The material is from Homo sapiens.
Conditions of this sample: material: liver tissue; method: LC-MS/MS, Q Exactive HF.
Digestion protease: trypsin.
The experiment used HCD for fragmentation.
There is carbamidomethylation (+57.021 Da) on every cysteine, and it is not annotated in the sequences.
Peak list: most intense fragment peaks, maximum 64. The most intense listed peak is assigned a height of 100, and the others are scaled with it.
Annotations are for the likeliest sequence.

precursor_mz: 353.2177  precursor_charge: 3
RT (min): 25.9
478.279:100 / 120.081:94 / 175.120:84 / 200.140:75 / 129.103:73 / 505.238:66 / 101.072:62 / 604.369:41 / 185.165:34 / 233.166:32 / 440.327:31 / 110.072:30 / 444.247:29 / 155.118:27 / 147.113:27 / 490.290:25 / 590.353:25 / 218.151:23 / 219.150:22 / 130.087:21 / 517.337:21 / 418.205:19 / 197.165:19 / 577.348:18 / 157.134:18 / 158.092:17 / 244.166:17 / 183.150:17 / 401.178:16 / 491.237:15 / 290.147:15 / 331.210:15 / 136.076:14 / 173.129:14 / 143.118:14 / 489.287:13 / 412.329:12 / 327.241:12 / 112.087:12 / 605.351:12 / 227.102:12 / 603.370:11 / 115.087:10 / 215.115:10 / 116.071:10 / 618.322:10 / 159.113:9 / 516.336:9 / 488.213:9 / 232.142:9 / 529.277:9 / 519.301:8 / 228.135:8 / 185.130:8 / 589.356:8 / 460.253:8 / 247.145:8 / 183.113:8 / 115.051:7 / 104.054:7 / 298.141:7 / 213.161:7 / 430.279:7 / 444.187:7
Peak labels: 101.072 (immonium Q), 112.087 (immonium R-NH3), 155.118 (b3-H2O++), 158.092 (y1-NH3), 175.120 (y1), 290.147 (y2), 327.241 (b3), 401.178 (y3-NH3), 412.329 (a4), 418.205 (y3), 440.327 (b4), 488.213 (y4-NH3), 505.238 (y4), 618.322 (y5)
Proposed sequence: KVVILSQDR (prob. 0.99)
PTMs: none
Monoisotopic mass: 1056.6291 Da
Explained intensity: 27%